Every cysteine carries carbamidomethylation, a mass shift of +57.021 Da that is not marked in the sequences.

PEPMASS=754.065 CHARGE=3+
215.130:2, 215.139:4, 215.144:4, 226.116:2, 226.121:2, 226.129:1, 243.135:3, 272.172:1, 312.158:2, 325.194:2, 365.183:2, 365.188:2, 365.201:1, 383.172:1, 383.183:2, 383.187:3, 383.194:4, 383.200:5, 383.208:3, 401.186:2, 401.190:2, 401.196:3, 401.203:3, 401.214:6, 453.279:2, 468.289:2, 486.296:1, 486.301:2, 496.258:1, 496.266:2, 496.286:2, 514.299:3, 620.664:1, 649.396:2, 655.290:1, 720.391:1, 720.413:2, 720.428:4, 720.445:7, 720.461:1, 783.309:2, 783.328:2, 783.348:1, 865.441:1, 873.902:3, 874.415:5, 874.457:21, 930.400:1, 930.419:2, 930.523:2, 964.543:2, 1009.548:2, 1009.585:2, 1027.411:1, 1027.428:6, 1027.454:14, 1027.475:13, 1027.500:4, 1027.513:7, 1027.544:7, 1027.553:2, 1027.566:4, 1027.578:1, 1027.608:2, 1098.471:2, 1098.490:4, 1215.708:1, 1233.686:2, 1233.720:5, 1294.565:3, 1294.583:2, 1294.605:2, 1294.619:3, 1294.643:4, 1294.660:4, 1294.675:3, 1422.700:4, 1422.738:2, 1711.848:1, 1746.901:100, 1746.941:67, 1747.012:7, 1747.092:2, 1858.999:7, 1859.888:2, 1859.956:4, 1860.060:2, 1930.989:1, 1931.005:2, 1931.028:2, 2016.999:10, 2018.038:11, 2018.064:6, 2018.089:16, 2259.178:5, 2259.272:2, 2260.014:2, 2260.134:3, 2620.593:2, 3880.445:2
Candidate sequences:
* ELSAIPQVKPVAPFGACFNSK, 99%
Explained intensity: 38% | Measured neutral mass: 2259.173 Da
Annotated peaks:
655.290,y5
783.348,y7
930.419,y8
1027.475,y9
1098.490,y10
1294.619,y12
1422.738,y13
1746.901,y16
1859.956,y17
1931.028,y18
2018.064,y19
1009.548,y19²⁺
243.135,b2
401.203,b4
1233.720,b12
383.172,y7-H2O²⁺
865.441,y16-NH3²⁺
312.158,b3-H2O
383.194,b4-H2O
496.286,b5-H2O
1215.708,b12-H2O
874.457,b17-H2O²⁺
215.139,a2

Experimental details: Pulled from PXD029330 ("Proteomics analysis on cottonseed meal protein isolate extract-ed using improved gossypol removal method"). Sample source (organism): Gossypium hirsutum. The digesting enzyme was trypsin. The peptides were measured on TripleTOF 6600.